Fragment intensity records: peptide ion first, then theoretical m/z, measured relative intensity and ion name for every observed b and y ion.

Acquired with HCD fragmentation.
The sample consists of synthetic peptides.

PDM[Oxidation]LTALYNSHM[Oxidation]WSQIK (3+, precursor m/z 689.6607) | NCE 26
147.1128; 29 = y1
213.0870; 57 = b2
260.1969; 14 = y2
360.1224; 57 = b3
473.2065; 29 = b4
573.7717; 14 = y9^2
655.3033; 29 = y10^2
661.3668; 29 = y5
711.8453; 29 = y11^2
747.3639; 43 = y12^2
797.8878; 100 = y13^2
808.4022; 29 = y6
854.4298; 57 = y14^2
904.3925; 29 = b15^2
927.9475; 29 = y15^2
945.4611; 14 = y7
985.4609; 57 = y16^2

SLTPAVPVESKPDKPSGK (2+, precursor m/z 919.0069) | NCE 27
201.1234; 6 = b2
302.1711; 7 = b3
388.2191; 7 = y4
470.2609; 9 = b5
516.3140; 7 = y5
569.3293; 26 = b6
634.8459; 17 = y12^2
684.3801; 4 = y13^2
728.3937; 7 = y7
768.4250; 81 = y15^2
818.9489; 20 = y16^2
943.5208; 4 = y9
1072.5634; 4 = y10
1171.6317; 4 = y11
1268.6844; 100 = y12
1321.6998; 4 = b13
1449.7948; 4 = b14
1535.8428; 9 = y15

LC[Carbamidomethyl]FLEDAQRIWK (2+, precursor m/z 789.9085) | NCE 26
147.1128; 44 = y1
274.1220; 100 = b2
333.1921; 89 = y2
421.1904; 84 = b3
446.2762; 11 = y3
534.2745; 23 = b4
567.2740; 52 = b9^2
579.8170; 4 = y9^2
602.3773; 27 = y4
623.8161; 25 = b10^2
653.3511; 69 = y10^2
663.3171; 13 = b5
716.8557; 35 = b11^2
730.4359; 20 = y5
733.3665; 79 = y11^2
778.3440; 25 = b6
801.4730; 70 = y6
849.3811; 3 = b7
916.4999; 77 = y7
977.4397; 4 = b8
1045.5425; 79 = y8
1133.5408; 28 = b9
1158.6266; 51 = y9
1246.6249; 88 = b10
1305.6949; 77 = y10
1432.7042; 35 = b11

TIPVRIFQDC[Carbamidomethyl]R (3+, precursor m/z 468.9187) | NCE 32
175.1190; 7 = y1
215.1390; 7 = b2
335.1496; 42 = y2
450.1765; 3 = y3
497.7480; 4 = y7^2
547.2822; 12 = y8^2
578.2351; 2 = y4
595.8086; 100 = y9^2
725.3035; 3 = y5
838.3876; 4 = y6

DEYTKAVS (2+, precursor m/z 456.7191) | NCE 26
106.0499; 36 = y1
205.1183; 7 = y2
245.0768; 100 = b2
334.6843; 10 = y6^2
354.6636; 2 = b6^2
404.1978; 2 = b7^2
404.2504; 14 = y4
408.1401; 6 = b3
505.2980; 43 = y5
509.1878; 5 = b4
637.2828; 5 = b5
668.3614; 92 = y6
708.3199; 27 = b6
807.3883; 17 = b7

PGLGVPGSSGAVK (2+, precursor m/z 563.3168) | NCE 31
147.1128; 5 = y1
155.0815; 18 = b2
246.1812; 2 = y2
268.1656; 13 = b3
325.1870; 28 = b4
351.6927; 3 = y8^2
374.2398; 2 = y4
424.2554; 28 = b5
461.2718; 2 = y5
548.3038; 2 = y6
605.3253; 3 = y7
702.3781; 100 = y8
801.4465; 4 = y9
858.4680; 13 = y10
880.4523; 2 = b11
971.5520; 4 = y11
1028.5735; 7 = y12

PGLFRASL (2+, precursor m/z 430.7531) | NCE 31
132.1019; 3 = y1
155.0815; 18 = b2
219.1339; 2 = y2
268.1656; 4 = b3
286.1712; 2 = b5^2
321.6897; 2 = b6^2
365.2057; 2 = b7^2
446.2722; 3 = y4
593.3406; 22 = y5
706.4246; 21 = y6
729.4042; 3 = b7
763.4461; 100 = y7